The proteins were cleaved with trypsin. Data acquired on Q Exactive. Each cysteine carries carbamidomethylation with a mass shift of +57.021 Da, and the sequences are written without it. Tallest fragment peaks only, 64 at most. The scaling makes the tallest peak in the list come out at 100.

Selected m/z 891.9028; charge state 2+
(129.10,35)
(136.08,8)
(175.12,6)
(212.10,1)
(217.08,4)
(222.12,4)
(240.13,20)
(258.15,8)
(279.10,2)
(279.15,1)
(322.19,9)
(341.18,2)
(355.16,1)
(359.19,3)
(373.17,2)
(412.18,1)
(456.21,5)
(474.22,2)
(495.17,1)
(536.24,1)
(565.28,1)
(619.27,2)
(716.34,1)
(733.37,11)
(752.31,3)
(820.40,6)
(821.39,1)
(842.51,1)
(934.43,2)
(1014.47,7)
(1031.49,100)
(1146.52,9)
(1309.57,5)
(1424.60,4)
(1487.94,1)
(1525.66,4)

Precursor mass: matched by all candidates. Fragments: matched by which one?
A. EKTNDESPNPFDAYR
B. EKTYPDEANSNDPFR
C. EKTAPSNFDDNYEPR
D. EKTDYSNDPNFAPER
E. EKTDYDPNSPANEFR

Best fit: E

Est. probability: 0.99
Interpreted peaks:
1031.49 → y9
240.13 → b2-18
733.37 → y6
1146.52 → y10
322.19 → y2
136.08 → imm Y
258.15 → b2
1014.47 → y9-17
820.40 → y7
175.12 → y1
1309.57 → y11
456.21 → b4-18
1525.66 → y13
217.08 → int(TD)
1424.60 → y12
359.19 → b3
752.31 → b6
934.43 → y8
279.10 → int(DY)
474.22 → b4
341.18 → b3-18
619.27 → b5-18
495.17 → int(TDYD)
212.10 → int(PN)
565.28 → y4
412.18 → int(PANE)
716.34 → y6-17